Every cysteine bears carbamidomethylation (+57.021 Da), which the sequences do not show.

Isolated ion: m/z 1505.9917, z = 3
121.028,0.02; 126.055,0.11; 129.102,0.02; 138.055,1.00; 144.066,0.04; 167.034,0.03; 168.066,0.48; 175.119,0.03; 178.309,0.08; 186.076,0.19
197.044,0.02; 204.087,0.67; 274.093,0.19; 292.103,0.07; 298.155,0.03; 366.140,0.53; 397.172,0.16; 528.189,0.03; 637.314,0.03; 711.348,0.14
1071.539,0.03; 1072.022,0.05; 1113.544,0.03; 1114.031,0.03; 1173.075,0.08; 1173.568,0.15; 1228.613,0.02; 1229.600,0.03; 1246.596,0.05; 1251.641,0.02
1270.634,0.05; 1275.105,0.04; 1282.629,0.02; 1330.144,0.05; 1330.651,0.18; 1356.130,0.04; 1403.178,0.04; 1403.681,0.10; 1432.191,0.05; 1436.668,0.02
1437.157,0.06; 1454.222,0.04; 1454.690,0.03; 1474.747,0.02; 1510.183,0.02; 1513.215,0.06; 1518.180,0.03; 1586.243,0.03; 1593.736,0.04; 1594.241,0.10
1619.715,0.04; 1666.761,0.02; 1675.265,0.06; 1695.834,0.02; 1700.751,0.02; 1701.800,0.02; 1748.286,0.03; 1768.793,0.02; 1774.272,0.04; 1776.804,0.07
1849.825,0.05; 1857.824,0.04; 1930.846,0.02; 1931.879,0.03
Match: WKPPSDPNGN[Glycan:HexNAc4Hex5Fuc1NeuAc1]ITHYLVFWER [90%]
Modified residues: an N-glycan of composition HexNAc4Hex5Fuc1NeuAc1 on N10 | Monoisotopic mass: 4514.9423 Da | Mass error: +2.4 ppm | Share of listed intensity explained: 68% | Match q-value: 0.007 | Protein: Insulin receptor (INSR, P06213) | Organism: Homo sapiens | Order not shown by the fragments: W1-K2, P3-D6, P7-V16, F17-E19
Peak annotations:
oxonium HexNAc fragment: 138.055
oxonium HexNAc fragment: 144.066
oxonium HexNAc-2H2O: 168.066
y1: 175.119
oxonium HexNAc-H2O: 186.076
oxonium HexNAc: 204.087
oxonium NeuAc-H2O: 274.093
oxonium NeuAc: 292.103
b2-NH3: 298.155
oxonium HexHexNAc: 366.140
int. PPSD: 397.172
oxonium Hex2HexNAc: 528.189
y4: 637.314
b6: 711.348
y18++: 1071.539
Y0++: 1228.613
Y1++: 1330.144
Y1+Fuc++: 1403.178
Y1+Fuc++ isotope: 1403.681
Y4++: 1593.736
Y4++ isotope: 1594.241

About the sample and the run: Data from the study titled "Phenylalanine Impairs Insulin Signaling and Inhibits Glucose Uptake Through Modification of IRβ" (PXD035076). The sample originates from Homo sapiens. Experimental condition: strain: HepG2; material: cells; genotype: ectopic expression of FLAG-tagged insulin receptor; extract: anti-FLAG immunoprecipitation of insulin receptor, on-bead trypsin digest. Peptides were produced with trypsin as the protease. For these measurements the instrument was Orbitrap Fusion Lumos and fragmentation was done by HCD.